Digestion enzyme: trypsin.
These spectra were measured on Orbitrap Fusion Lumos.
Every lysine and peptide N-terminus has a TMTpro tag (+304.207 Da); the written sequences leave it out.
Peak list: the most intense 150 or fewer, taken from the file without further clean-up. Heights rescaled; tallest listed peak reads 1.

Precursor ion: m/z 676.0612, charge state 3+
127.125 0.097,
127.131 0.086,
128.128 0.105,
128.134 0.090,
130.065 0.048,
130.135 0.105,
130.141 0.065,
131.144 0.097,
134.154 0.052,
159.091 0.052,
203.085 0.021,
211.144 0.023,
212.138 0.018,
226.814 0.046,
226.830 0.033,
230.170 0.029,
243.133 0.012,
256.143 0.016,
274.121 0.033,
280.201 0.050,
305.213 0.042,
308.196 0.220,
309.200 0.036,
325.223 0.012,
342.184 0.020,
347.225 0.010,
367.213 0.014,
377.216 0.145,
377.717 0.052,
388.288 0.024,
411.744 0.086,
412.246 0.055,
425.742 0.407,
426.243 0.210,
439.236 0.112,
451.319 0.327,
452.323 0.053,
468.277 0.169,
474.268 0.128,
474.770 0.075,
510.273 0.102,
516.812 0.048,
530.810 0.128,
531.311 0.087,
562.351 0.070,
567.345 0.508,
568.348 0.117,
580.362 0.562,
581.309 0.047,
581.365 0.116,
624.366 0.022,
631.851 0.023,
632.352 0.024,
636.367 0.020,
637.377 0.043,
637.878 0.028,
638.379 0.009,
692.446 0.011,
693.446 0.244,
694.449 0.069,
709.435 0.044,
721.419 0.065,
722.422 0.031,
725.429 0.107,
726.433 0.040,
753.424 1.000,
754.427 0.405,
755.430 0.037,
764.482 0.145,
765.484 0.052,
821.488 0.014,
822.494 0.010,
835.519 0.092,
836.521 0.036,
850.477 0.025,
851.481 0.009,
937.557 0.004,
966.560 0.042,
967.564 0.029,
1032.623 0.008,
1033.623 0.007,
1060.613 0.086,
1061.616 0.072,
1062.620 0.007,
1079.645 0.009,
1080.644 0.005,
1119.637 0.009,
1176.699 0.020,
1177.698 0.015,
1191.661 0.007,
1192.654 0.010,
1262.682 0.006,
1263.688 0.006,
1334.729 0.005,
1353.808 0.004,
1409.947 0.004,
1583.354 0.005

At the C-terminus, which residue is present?
K, that is, lysine.

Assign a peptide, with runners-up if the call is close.
YVWPPLMAAIEK
Estimated confidence: firm

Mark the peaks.
b3 753.424
y2 580.362
b2 567.345
b3 isotope 754.427
y1 451.319
y3 693.446
int(PPL) 308.196
b1 468.277
y4 764.482
b2 isotope 568.348
y2 isotope 581.365
int(PPLM) 439.236
a3 725.429
reporter ion 130.135
reporter ion 128.128
int(PPLMA) 510.273
reporter ion 127.125
reporter ion 131.144
y5 835.519
reporter ion 128.134
b6 1060.613
reporter ion 127.131
b6 isotope 1061.616
y2-H2O 562.351
y3 isotope 694.449
y10-H2O++ 721.419
reporter ion 130.141
y1 isotope 452.323
y4 isotope 765.484
reporter ion 134.154
Imm-W 159.091
int(PPLMAA) 581.309
y9++ 637.377
y6 966.560
cleaved tag 305.213
a3 isotope 726.433
b3 2nd isotope 755.430
int(PPL) isotope 309.200
y5 isotope 836.521
int(MAA) 274.121
y6 isotope 967.564
y9++ isotope 637.878
b4 850.477
int(PL) 211.144
int(MA) 203.085
y8 1176.699
int(PLM) 342.184
y8 isotope 1177.698
int(IE) 243.133
y3++ 347.225
b4 isotope 851.481
y7 1079.645
y9++ 2nd isotope 638.379
a6 1032.623
b7 1191.661
b6 2nd isotope 1062.620
a6 isotope 1033.623
b8 isotope 1263.688
b8 1262.682
y7 isotope 1080.644

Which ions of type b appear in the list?
b1, b2, b3, b4, b6, b7 and b8.